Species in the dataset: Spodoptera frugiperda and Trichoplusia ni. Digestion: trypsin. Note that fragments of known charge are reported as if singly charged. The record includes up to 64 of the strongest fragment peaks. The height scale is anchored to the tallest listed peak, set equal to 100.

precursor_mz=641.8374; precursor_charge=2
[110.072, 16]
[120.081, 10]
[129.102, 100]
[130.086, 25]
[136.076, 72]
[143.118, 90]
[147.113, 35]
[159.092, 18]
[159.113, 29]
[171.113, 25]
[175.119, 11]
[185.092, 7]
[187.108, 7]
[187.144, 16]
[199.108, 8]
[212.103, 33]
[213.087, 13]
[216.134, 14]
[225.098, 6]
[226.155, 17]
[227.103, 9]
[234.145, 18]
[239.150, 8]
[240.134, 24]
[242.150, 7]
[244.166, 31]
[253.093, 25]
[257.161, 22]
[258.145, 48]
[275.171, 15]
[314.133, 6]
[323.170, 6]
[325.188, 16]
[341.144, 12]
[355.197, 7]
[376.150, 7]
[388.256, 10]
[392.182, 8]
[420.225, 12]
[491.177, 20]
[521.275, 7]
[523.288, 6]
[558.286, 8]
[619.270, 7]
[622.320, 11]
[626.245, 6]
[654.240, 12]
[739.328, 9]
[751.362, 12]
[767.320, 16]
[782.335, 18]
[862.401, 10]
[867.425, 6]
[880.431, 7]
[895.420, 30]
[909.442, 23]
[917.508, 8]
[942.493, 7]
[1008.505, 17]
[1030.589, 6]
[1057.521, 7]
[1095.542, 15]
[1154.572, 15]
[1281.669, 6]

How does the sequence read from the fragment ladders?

Precursor: m/z 641.8374; charge: 2+; neutral mass: 1281.660 Da.

The y series is read from the C-terminus and starts from water plus a proton (19.018):
y1 147.113: +128.095 = K
y2 275.171: +128.058 = Q
y3 388.256: +113.085 = L/I
y(n) 942.493: +554.237 = a gap that this step does not resolve
y(n) 1057.521: +115.028 = D
y(n) 1154.572: +97.051 = P
Delta mass, final y ion to intact peptide (MH+): 128.10 = K

b series read N-terminus first; origin at a proton (1.007):
b2 226.155: +225.148 = tentatively K + P, order unknown
b(n) 619.270: +393.115 = a gap that this step does not resolve
b(n) 782.335: +163.065 = Y
b(n) 895.420: +113.085 = L/I
b(n) 1008.505: +113.085 = L/I
Subtracting water and the last b ion from MH+: 256.15 = tentatively K + Q, order unknown

Between the cleavages of b 619.270 and y 942.493, by the precursor mass: 278.09 = tentatively D + Y, or M + M(+15.99), order unknown

These singly charged ions give only part of the sequence: KPD[278.09 Da]YLLQK. Leu and Ile weigh the same, so both are written L.

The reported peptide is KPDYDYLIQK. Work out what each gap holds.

YD weighs 278.090, for the gap of 278.09.
Whole peptide: calculated 1281.661 Da, measured 1281.660.

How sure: 0.99
Peak identities: y1-H2O (129.102), y1-NH3 (130.086), imm(Y) (136.076), y1 (147.113), b2 (226.155), y2-H2O (257.161), y2-NH3 (258.145), y2 (275.171), b3-H2O (323.170), int. PDY (376.150), y3 (388.256), int. DYL (392.182), int. PDYD (491.177), b5 (619.270), int. PDYDY (654.240), int. PDYDYL (767.320), b6 (782.335), a7 (867.425), b7 (895.420), y7 (942.493), b8 (1008.505), y8 (1057.521), y9 (1154.572)